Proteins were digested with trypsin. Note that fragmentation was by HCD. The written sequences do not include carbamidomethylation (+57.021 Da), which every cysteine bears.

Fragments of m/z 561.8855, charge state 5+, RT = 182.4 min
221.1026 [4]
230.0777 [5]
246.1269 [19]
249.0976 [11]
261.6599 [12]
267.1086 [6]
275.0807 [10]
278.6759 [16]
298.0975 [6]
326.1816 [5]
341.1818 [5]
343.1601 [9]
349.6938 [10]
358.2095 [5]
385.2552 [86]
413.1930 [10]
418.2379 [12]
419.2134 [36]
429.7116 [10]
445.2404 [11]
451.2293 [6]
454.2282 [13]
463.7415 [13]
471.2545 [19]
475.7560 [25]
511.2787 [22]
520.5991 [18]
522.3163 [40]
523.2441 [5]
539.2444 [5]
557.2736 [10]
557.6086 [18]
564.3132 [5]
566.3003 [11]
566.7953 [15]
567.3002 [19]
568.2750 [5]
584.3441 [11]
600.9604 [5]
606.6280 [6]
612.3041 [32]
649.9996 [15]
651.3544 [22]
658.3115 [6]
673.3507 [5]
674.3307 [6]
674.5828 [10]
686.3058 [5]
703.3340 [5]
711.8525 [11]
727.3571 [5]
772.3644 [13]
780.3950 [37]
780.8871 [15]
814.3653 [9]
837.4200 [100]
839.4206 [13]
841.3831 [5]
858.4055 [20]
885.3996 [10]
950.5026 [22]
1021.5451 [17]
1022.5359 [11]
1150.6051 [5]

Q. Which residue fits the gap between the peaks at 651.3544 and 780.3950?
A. With a residue mass of 129.0426, glutamate (E) matches the gap of 129.0406.

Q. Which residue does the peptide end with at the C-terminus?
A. The residue is arginine (R).

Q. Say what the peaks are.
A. 385.2552: y(3) +PIR | 522.3163: y(4) +H | 261.6599: y(4)++ | 651.3544: y(5) +E | 326.1816: y(5)++ | 780.3950: y(6) +E | 837.4200: y(7) +G | 419.2134: y(7)++ | 950.5026: y(8) +L | 475.7560: y(8)++ | 1021.5451: y(9) +A | 511.2787: y(9)++ | 341.1818: y(9)+++ | 711.8525: y(12)++ +CIQ | 520.5991: y(13)+++ +H | 612.3041: y(15)+++ +FQ | 649.9996: y(16)+++ +L | 703.3340: y(17)+++ +C | 471.2545: b(4) | 584.3441: b(5) +I | 349.6938: b(6)++ +N | 858.4055: b(7) +C | 429.7116: b(7)++ | 772.3644: b(12)++ | 566.3003: y(10)-H2O++ | 566.7953: y(10)-NH3++ | 454.2282: b(4)-NH3 | 841.3831: b(7)-NH3 | 230.0777: DN internal | 249.0976: EH-H2O internal | 267.1086: EH internal | 275.0807: NC internal | 298.0975: HC internal | 343.1601: DNI internal | 413.1930: FQH internal | 567.3002: y(10)-NH3++ isotope

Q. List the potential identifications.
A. IKDNINCLFQHCIQALGEEHPIR [firm]

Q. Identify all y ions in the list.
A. y3, y4, y5, y6, y7, y8, y9, y12, y13, y15, y16 and y17.

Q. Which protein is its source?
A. Armadillo-like helical domain-containing protein 3 (ARMH3, Q5T2E6), residues 74 to 96.